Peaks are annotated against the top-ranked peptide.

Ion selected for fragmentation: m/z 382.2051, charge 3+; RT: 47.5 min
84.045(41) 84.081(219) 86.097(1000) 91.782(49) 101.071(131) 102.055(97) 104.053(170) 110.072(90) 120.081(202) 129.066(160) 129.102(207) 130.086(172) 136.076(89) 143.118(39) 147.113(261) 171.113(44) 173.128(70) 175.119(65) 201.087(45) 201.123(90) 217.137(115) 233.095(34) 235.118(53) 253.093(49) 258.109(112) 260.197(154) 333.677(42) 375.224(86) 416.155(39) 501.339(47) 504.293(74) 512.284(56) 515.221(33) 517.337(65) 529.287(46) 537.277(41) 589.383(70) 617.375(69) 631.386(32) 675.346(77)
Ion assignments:
mz,ion
84.045,Imm-E-H2O
84.081,Imm-K-NH3
86.097,Imm-L/I
101.071,internal GA-CO
102.055,Imm-E
110.072,Imm-H
129.066,internal GA
129.102,y_1-H2O
130.086,y_1-NH3
136.076,Imm-Y
143.118,a_2
147.113,y_1
171.113,b_2
201.087,internal AE
253.093,internal HN[Deamidated]
258.109,internal GAE
260.197,y_2
375.224,y_3
416.155,internal YHN[Deamidated]
512.284,y_4
515.221,internal VYHN[Deamidated]
675.346,y_5
First choice: IGAEVYHN[Deamidated]LK
Chance of being right: 0.99
Also possible: none
Modifications: deamidation on N8
Formula: C52H81N13O16
Calculated mass: 1143.5924 Da
Precursor mass error: +0.9 ppm
Matched intensity: 71%
Neutral mass: 1143.593 Da
Order taken from the database: I1-G2, A3-V5

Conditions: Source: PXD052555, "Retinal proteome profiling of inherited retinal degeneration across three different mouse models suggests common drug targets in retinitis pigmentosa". Sampled organism(s): Mus musculus. Experimental condition: material: retina; genotype: wild type; health: healthy; time: postnatal day 38; setting: dark rearing to postnatal day 28, then cyclic light rearing for 9 days; sex: male. The enzyme used for digestion was trypsin. Acquisition: HCD on Q Exactive.